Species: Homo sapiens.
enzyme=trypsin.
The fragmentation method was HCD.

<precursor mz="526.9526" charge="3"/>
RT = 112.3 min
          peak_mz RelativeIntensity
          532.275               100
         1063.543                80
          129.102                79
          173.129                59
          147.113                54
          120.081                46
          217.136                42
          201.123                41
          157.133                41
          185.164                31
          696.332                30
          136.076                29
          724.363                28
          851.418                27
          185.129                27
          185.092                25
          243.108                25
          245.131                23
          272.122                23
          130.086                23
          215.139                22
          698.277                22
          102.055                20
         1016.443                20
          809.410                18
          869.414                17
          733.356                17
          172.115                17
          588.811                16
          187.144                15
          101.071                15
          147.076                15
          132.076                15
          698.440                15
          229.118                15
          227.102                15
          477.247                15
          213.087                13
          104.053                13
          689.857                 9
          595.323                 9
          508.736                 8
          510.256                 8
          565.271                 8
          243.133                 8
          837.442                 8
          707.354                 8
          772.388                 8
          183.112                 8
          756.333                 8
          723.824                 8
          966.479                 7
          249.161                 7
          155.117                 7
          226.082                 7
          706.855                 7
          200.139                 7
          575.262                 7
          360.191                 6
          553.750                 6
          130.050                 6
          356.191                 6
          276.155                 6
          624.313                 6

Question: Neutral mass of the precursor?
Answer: With 1.00728 as the proton mass, (m/z − 1.00728) × 3 = 1577.836 Da.

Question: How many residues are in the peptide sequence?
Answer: 13 amino acid residues.

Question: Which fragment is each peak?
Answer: {"147.113": "y1 +K", "276.155": "y2 +E", "595.323": "y4 +YR", "724.363": "y5 +E", "837.442": "y6 +I", "966.479": "y7 +E", "1063.543": "y8 +P", "532.275": "y8^2", "588.811": "y9^2 +L", "689.857": "y11^2 +TT", "201.123": "b2 +LS", "129.102": "y1-H2O", "130.086": "y1-NH3", "183.112": "b2-H2O", "173.129": "a2", "102.055": "E immonium", "136.076": "Y immonium"}

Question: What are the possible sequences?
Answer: LSTTLPEIEYREK
P(correct): 99%